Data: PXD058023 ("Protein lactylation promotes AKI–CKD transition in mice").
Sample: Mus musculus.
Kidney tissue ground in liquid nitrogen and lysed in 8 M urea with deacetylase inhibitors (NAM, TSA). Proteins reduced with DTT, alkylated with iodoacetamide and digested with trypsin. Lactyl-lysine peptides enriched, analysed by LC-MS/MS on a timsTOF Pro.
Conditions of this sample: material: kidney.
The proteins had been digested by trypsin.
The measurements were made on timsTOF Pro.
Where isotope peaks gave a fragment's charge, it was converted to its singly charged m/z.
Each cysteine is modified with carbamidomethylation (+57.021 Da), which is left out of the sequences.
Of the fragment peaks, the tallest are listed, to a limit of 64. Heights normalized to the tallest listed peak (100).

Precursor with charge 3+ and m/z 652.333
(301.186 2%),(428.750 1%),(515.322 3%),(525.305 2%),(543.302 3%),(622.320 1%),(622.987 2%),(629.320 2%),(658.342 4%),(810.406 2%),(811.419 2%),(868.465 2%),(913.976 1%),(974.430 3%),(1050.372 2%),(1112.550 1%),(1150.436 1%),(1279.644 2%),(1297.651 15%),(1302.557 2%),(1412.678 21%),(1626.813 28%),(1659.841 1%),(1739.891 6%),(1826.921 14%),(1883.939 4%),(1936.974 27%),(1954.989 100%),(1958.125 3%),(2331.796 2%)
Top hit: AGSLK(hib)DPLLDDHGDFIR
How sure: 90%
Competing matches: none close
Elemental formula: C86H135N23O29; Calculated monoisotopic mass: 1953.9796 Da; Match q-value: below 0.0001; From protein: Unconventional myosin-VI (Myo6, Q64331); Organism: Mus musculus; Order taken from the database: P7-L8, D10-R17
Fragment ions: 974.43 (y_8), 1297.65 (y_11), 1412.68 (y_12), 1626.81 (y_13), 1739.89 (y_14), 1826.92 (y_15), 913.98 (y_15++), 1883.94 (y_16), 658.34 (b_6), 868.47 (b_8), 1279.64 (y_11-H2O), 525.31 (b_5-H2O), 1954.99 (p)